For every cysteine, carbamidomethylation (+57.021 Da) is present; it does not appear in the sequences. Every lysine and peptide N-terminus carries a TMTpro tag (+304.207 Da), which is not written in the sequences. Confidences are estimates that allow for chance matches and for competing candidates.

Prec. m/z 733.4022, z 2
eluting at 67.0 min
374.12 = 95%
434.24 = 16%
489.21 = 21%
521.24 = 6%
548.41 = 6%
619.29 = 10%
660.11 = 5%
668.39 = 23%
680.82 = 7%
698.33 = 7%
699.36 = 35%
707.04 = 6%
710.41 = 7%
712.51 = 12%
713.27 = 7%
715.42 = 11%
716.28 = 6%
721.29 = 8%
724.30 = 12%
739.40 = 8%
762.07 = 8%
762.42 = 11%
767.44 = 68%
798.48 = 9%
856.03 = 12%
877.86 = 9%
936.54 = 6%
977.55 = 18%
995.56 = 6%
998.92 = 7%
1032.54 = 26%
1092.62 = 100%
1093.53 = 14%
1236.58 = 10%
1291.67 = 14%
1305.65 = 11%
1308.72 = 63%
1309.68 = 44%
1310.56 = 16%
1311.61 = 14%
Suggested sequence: ESFVPLDGAAR
Reliability: very high
Theoretical neutral mass: 1464.7897 Da | Matched intensity: 60% | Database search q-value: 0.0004 | From protein: PRC-barrel domain-containing protein (KY5_6535, A0A291QJC0) | Residues: 55-65 | Taxon: Streptomyces formicae | Measured neutral mass: 1464.790 Da | Residues the ladder does not order: P5-L6, G8-A10
Fragment matches: b(7) (1092.62), y(4) (374.12), b(4) (767.44), y(7) (699.36), y(10) (1032.54), b(3) (668.39), y(5) (489.21), b(6) (977.55), b(1) (434.24), b(7) M+1 (1093.53), b(10) (1291.67), precursor-H2O++ (724.30), y(8) (798.48), a(4) (739.40), b(2) (521.24)

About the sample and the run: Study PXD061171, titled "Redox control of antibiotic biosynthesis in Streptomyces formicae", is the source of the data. In terms of species, the sample is from Streptomyces formicae. The sample: material: whole-cell biomass; medium: SFM agar; time: 5 days growth. Protease for the digest: trypsin. Setup: Orbitrap Eclipse, CID. Low-resolution MS/MS; allow 0.5 m/z on fragment masses.